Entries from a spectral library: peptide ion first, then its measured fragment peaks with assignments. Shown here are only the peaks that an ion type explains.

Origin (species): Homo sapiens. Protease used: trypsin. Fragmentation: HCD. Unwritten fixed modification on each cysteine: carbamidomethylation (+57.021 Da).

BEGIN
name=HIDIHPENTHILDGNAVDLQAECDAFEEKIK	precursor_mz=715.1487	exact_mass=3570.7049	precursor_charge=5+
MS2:
101.071 (359) imm(Q)
102.055 (182) imm(E)
110.071 (982) imm(H)
120.081 (255) imm(F)
129.102 (450) y1-H2O
133.043 (221) imm(C(cam))
147.112 (386) y1
201.123 (402) internal ID-CO
223.155 (187) a2
229.117 (207) internal ID
251.149 (279) b2
366.176 (399) b3
398.859 (215) b10+++
479.263 (207) b4
569.611 (677) b15+++
593.291 (917) b16+++
597.785 (639) b10++
616.320 (362) b5
664.655 (999) b18+++
725.833 (227) y12-NH3++
793.446 (226) y6
848.395 (304) y14++
853.915 (285) b15++
864.482 (234) y7
889.433 (492) b16++
979.511 (259) y8
996.480 (372) b18++
1139.537 (387) y9
1268.580 (233) y10
1339.617 (344) y11
END
Certainty: 99%